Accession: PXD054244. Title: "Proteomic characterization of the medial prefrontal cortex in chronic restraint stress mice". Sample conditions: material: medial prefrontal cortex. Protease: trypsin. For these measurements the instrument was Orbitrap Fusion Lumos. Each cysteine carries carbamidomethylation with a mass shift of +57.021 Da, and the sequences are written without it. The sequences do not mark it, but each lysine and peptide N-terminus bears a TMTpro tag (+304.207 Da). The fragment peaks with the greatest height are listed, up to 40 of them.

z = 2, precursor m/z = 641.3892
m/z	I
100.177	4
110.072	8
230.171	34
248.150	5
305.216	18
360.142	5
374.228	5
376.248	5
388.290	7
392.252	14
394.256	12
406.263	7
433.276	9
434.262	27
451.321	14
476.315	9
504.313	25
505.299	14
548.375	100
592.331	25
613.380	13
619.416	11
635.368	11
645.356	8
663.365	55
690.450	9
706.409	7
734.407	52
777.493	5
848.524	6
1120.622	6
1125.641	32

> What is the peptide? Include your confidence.
ASEAAPK
Confidence: 85%
Other possibilities: AESAAPK (confidence 10%)
These differ by one swap of neighbours.

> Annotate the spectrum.
451.321 y_1; 548.375 y_2; 619.416 y_3; 690.450 y_4; 376.248 b_1; 592.331 b_3; 663.365 b_4; 734.407 b_5; 645.356 b_4-H2O; 635.368 a_4; 706.409 a_5; 305.216 whole tag

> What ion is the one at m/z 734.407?
m/z 734.407 is due to b_5, that is, the first 5 residues (ASEAA), charge 1+.

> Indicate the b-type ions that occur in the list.
b1, b3, b4 and b5.

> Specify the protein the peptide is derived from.
GON-4-like protein (Gon4l, Q9DB00), residues 2123 to 2129.